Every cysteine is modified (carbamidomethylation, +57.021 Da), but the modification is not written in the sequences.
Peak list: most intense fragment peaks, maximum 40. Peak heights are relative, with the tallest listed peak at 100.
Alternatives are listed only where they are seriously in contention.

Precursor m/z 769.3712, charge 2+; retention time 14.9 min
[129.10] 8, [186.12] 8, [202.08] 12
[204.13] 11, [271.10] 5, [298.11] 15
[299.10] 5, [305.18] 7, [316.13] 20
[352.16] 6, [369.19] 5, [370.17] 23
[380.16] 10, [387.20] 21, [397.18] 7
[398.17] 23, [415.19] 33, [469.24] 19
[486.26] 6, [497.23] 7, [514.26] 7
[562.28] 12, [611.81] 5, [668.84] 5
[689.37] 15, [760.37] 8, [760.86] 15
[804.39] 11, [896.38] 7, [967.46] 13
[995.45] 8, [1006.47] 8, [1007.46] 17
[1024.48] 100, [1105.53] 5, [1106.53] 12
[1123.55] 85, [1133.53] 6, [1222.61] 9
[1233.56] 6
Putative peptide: GGSNVVGYDRNNTGK, very strong
Modifications: none; Elemental formula: C62H100N22O24; Theoretical neutral mass: 1536.7281 Da; Neutral mass: 1536.728 Da; Residues whose order the peaks leave open: G1-S3, R10-N12, G14-K15
Peak annotations: 129.10 -> y1-H2O, 186.12 -> y2-H2O, 202.08 -> b3, 204.13 -> y2, 298.11 -> b4-H2O, 299.10 -> b4-NH3, 305.18 -> y3, 316.13 -> b4, 387.20 -> a5, 397.18 -> b5-H2O, 398.17 -> b5-NH3, 415.19 -> b5, 486.26 -> a6, 497.23 -> b6-NH3, 514.26 -> b6, 562.28 -> y10²⁺, 611.81 -> y11²⁺, 668.84 -> y12²⁺, 689.37 -> y6, 760.37 -> parent-H2O²⁺, 760.86 -> parent-NH3²⁺, 804.39 -> y7, 967.46 -> y8, 1006.47 -> y9-H2O, 1007.46 -> y9-NH3, 1024.48 -> y9, 1105.53 -> y10-H2O, 1106.53 -> y10-NH3, 1123.55 -> y10, 1222.61 -> y11, 1233.56 -> b12

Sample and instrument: Experimental condition: run type: standard. MS/MS fragmentation: HCD. Sample: chemically synthesised peptides.